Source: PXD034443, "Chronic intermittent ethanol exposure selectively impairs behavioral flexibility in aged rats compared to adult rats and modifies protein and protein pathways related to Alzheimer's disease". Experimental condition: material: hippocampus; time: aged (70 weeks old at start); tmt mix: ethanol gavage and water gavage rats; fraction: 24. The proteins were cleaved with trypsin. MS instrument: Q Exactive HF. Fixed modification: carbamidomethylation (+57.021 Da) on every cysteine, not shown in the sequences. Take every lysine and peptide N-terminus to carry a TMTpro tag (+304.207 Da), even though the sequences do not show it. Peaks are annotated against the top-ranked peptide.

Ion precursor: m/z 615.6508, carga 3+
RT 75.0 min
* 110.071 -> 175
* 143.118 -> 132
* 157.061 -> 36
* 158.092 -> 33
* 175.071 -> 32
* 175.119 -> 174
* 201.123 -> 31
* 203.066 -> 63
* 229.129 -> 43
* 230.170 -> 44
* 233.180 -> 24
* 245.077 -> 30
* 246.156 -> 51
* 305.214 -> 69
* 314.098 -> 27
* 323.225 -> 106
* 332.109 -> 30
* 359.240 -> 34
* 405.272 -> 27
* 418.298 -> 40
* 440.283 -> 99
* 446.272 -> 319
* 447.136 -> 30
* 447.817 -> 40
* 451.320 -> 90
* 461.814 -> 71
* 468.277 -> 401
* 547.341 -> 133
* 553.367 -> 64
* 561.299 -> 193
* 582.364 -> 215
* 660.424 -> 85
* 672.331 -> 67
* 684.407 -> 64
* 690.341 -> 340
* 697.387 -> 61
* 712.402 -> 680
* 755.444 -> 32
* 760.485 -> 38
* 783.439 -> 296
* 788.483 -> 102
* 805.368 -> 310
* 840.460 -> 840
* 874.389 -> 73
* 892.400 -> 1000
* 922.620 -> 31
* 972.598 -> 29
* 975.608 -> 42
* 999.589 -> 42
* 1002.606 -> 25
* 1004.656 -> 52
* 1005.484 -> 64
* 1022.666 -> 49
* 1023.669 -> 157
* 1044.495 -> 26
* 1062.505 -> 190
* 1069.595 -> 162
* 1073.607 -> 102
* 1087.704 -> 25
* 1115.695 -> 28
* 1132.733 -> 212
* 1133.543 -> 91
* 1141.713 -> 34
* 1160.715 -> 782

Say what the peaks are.
158.09 y1-NH3
175.07 int(SD-CO)
175.12 y1
201.12 int(IS)
203.07 int(SD)
229.13 y2-NH3
245.08 int(DE)
246.16 y2
305.21 intact tag
314.10 int(SDE-H2O)
332.11 int(SDE)
359.24 y3
440.28 a1
446.27 y4
447.14 int(SDED)
468.28 b1
553.37 a2
561.30 y5
672.33 y6-H2O
684.41 a3
690.34 y6
712.40 b3
755.44 a4
783.44 b4
805.37 y7
840.46 b5
874.39 y8-H2O
892.40 y8
1005.48 y9
1044.50 y10-H2O
1062.51 y10
1133.54 y11

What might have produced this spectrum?
YLMAGISDEDSLAR, firm

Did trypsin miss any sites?
No, none.